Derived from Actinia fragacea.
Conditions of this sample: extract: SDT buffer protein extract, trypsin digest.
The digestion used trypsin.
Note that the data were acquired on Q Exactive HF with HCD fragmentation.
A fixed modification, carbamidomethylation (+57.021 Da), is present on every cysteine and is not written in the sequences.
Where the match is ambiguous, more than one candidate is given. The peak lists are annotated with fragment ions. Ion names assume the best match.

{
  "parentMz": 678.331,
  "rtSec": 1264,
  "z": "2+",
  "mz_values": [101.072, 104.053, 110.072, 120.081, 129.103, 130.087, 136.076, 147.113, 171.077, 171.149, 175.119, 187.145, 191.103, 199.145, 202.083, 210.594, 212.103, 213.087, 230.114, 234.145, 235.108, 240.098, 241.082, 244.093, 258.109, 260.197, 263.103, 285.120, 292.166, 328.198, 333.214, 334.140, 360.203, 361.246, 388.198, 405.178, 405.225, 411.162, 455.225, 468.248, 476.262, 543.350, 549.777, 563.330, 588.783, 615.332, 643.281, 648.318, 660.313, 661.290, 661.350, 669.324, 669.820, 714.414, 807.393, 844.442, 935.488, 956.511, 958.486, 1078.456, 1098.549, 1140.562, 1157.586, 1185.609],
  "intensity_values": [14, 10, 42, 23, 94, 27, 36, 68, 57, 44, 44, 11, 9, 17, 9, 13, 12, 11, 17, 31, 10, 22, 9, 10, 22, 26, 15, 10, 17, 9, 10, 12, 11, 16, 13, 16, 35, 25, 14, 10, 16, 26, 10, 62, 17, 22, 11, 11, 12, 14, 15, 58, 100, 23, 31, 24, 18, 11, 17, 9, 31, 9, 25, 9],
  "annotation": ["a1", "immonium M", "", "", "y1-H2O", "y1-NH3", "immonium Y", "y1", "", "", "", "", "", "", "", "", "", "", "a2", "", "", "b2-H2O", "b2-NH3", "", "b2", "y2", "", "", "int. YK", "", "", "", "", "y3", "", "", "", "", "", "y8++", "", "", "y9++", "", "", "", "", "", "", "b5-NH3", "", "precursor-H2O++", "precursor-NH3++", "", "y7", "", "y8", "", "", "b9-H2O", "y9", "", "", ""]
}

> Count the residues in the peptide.
Length: 11 residues.

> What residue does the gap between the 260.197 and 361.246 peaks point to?
A gap of 101.049 fits threonine (T), residue mass 101.048.

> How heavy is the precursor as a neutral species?
Mass (neutral) 1354.647 Da, computed as (m/z − 1.00728) × 2.

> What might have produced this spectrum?
QEYKEDAMTLK
Posterior probability: 99%

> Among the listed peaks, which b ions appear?
b2.

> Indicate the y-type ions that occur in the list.
y1, y2, y3, y7, y8 and y9.

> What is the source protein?
Proteasome subunit alpha type (LOC116295882, A0A6P8HWG9, Actinia tenebrosa), residues 177 to 187.

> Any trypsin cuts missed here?
Count: 1. Location: after K4.